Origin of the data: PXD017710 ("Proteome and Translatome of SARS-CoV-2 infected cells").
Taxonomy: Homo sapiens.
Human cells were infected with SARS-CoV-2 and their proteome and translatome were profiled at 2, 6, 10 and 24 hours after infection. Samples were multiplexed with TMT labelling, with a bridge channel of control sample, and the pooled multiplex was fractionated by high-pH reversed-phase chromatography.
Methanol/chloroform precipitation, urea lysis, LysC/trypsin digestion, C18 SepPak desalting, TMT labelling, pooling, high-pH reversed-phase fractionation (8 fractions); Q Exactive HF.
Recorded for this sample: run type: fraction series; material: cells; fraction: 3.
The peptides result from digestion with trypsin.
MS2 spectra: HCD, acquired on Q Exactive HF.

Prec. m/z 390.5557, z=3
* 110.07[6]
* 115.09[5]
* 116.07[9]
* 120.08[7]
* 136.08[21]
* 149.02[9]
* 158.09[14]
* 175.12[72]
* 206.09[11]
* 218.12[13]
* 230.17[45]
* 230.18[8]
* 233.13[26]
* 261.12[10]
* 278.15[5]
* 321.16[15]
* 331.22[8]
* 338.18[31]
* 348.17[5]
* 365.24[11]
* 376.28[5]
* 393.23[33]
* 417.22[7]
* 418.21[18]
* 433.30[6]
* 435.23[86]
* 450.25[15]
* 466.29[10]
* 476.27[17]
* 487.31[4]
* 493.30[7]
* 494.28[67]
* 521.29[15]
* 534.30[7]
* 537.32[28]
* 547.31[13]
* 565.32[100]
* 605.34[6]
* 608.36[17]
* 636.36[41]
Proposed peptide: (tmt)-YTAAVPYR
Probability correct: 0.99
PTMs: a TMT 6/10/11-plex tag on the N-terminus; Calculated mass: 1168.6443 Da; Mass error: +0.8 ppm; Intensity explained: 85%; Bonds covered: 7 of 7; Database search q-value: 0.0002; Protein: 7-dehydrocholesterol reductase (DHCR7, Q9UBM7); Protein positions: 462-469; Order taken from the database: none
Assignments:
136.08	Imm-Y
158.09	y(1)-NH3
175.12	y(1)
218.12	y(3)++
230.17	whole tag
233.13	internal PY-CO
261.12	internal PY
321.16	y(2)-NH3
338.18	y(2)
365.24	a(1)
393.23	b(1)
417.22	y(3)-H2O
418.21	y(3)-NH3
435.23	y(3)
466.29	a(2)
476.27	b(2)-H2O
494.28	b(2)
534.30	y(4)
537.32	a(3)
547.31	b(3)-H2O
565.32	b(3)
605.34	y(5)
608.36	a(4)
636.36	b(4)